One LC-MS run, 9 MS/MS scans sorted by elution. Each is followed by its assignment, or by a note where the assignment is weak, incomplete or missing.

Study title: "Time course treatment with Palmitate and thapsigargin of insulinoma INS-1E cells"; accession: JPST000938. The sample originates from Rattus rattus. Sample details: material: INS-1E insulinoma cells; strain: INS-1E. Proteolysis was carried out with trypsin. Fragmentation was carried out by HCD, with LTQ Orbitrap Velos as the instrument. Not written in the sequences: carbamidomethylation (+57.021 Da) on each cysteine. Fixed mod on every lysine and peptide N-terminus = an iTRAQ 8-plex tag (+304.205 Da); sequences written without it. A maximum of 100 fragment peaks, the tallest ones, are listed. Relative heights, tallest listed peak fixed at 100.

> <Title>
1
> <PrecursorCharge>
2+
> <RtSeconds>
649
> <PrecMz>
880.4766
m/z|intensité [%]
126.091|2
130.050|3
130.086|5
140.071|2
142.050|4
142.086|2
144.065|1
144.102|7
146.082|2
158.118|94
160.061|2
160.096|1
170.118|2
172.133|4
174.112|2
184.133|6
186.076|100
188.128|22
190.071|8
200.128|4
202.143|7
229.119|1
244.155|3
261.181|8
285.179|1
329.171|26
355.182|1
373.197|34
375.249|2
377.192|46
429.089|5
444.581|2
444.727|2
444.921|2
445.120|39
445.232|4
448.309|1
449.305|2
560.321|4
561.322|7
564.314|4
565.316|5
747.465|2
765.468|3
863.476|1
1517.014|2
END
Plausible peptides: no peptide assigned
Neutral mass: 1758.939 Da

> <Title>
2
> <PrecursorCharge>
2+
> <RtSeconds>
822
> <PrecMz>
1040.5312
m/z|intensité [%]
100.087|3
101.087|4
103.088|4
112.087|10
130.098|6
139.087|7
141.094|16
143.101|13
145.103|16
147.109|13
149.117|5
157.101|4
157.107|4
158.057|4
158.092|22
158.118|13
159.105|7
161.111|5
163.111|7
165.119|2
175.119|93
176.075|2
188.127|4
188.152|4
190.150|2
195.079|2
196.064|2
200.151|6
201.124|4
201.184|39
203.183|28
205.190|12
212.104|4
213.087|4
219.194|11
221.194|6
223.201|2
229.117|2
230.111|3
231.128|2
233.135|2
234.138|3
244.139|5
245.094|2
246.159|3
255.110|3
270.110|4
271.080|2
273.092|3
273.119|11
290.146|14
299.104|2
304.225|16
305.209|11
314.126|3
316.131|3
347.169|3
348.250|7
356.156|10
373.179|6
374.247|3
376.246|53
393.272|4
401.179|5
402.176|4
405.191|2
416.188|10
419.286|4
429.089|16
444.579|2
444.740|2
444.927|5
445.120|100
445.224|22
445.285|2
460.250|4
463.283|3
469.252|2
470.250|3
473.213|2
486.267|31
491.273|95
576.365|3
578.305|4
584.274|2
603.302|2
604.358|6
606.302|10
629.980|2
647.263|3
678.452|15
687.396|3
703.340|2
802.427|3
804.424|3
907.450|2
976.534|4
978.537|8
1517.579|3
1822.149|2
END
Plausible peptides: unknown
Neutral mass: 2079.048 Da

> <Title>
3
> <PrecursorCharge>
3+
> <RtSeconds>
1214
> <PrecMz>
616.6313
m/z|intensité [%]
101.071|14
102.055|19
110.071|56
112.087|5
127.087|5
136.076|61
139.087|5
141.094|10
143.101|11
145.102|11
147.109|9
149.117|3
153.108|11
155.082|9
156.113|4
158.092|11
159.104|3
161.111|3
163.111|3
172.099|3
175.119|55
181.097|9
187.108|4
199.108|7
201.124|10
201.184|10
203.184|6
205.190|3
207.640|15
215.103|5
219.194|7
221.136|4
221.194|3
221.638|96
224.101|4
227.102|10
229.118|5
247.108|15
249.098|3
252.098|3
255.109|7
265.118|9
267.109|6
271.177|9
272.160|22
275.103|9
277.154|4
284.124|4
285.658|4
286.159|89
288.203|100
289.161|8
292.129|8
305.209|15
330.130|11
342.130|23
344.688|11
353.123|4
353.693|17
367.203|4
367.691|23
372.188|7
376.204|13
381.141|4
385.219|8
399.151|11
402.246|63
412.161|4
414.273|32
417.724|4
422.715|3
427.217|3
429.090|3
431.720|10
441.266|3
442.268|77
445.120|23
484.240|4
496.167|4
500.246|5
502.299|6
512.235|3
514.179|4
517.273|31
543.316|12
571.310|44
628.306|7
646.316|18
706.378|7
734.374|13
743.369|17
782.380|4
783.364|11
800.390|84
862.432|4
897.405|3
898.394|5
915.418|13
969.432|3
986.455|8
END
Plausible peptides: unidentified
Neutral mass: 1846.872 Da

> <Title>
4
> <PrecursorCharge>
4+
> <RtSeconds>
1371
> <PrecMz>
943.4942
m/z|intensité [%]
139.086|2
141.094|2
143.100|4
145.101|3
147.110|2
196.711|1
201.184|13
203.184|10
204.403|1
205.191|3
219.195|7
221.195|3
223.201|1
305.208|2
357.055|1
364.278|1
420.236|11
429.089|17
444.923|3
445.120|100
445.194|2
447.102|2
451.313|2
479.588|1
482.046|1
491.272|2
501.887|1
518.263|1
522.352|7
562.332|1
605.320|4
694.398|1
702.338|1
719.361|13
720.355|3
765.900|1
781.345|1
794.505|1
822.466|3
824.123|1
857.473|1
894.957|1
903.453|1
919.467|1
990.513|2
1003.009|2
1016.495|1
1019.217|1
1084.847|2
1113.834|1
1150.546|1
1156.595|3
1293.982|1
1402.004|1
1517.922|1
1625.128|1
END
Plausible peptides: no reliable match
Neutral mass: 3769.948 Da

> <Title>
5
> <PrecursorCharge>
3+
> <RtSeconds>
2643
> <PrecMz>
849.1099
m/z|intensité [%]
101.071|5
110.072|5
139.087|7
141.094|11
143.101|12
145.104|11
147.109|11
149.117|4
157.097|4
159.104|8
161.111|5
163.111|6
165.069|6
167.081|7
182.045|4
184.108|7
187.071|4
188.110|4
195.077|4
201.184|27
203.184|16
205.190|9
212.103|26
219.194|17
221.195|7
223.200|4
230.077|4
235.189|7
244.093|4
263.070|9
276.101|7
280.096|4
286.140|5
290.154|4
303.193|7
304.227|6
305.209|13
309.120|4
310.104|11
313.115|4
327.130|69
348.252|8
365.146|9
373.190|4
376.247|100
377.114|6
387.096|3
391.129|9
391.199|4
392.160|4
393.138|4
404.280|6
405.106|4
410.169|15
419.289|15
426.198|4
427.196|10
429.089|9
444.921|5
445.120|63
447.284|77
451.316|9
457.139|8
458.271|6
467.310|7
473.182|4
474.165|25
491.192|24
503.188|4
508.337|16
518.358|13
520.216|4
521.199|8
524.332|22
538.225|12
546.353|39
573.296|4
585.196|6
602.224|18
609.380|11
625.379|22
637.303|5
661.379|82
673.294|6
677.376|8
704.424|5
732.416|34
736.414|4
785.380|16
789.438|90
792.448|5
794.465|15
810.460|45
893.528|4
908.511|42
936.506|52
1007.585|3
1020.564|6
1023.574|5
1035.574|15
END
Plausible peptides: no peptide assigned
Neutral mass: 2544.308 Da

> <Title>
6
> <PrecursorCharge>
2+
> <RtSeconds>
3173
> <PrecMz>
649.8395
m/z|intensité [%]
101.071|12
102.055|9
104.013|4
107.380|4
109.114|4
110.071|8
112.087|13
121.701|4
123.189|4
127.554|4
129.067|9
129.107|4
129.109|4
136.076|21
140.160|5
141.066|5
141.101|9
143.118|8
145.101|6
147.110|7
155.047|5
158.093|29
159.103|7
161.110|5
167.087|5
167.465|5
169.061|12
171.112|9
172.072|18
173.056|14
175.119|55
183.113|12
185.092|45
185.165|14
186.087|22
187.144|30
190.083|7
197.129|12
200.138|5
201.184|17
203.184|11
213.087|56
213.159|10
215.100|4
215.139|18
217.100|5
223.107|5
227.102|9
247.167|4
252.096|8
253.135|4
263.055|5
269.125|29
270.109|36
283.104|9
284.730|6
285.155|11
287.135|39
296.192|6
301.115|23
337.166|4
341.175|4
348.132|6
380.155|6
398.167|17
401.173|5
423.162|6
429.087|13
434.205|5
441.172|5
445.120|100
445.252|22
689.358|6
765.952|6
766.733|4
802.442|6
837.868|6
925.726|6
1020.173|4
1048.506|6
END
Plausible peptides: not identified
Neutral mass: 1297.664 Da

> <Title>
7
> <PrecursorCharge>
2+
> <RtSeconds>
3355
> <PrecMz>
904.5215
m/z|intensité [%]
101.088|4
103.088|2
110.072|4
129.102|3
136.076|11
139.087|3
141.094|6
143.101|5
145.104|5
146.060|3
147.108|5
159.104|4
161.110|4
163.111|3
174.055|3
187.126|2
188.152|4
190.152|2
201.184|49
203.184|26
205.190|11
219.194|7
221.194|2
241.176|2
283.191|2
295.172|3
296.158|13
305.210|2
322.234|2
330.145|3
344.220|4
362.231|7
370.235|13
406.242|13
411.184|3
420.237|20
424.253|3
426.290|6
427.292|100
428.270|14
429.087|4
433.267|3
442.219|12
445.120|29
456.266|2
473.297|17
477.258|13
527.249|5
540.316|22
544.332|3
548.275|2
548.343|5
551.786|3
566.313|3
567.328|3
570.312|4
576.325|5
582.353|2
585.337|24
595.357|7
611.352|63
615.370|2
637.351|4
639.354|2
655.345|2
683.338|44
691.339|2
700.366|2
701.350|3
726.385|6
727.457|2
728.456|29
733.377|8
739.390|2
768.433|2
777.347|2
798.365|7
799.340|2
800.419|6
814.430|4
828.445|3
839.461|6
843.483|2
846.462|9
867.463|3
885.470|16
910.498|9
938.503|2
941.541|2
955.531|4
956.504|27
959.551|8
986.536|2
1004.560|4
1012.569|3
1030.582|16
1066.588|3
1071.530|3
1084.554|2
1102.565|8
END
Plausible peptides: none found
Neutral mass: 1807.028 Da

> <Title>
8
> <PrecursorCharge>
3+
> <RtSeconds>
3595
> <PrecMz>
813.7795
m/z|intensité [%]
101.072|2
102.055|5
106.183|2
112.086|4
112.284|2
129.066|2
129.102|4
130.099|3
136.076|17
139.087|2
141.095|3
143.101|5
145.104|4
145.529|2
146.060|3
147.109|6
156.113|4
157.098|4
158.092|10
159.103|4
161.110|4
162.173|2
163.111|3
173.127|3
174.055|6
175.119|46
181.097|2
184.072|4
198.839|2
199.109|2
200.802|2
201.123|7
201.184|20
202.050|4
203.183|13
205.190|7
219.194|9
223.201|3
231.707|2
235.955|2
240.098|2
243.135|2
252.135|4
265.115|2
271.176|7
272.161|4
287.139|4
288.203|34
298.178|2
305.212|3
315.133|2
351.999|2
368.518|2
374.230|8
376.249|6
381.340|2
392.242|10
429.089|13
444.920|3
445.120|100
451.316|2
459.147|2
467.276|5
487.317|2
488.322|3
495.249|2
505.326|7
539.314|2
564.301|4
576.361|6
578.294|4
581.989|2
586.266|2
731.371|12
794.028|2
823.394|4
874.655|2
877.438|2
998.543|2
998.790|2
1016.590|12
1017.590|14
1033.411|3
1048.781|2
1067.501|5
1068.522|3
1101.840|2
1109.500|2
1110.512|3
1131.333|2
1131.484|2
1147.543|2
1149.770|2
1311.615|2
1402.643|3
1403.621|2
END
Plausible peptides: not identified
Neutral mass: 2438.317 Da

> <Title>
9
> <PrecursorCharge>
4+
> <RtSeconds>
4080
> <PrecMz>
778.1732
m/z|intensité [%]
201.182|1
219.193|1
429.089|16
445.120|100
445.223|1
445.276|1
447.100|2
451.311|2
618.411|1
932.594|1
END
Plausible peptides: no confident match
Neutral mass: 3108.664 Da